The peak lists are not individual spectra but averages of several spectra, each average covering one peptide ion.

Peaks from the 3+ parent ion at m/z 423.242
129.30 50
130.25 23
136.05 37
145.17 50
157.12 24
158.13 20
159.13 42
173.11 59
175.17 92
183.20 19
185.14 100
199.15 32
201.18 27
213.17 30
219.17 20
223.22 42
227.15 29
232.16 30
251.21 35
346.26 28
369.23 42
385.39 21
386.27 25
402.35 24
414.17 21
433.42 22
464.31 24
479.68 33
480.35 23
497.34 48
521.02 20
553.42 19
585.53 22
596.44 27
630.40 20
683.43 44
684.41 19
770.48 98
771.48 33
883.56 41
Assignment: LVTALSSVQGHR - high
PTMs: none; Share of listed intensity explained: 44%
Assignments:
175.17	y1
185.14	a2 or y3²⁺
213.17	b2
369.23	y3
385.39	b4
433.42	y8-H2O²⁺
480.35	b5-H2O or y4-NH3
497.34	y4
585.53	b6
596.44	y5
683.43	y6
684.41	y6 13C
770.48	y7
883.56	y8

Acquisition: The sample was prepared from Zea mays. MS2 fragmentation method: HCD. Fragments were measured at unit resolution, so match them within 0.5 m/z.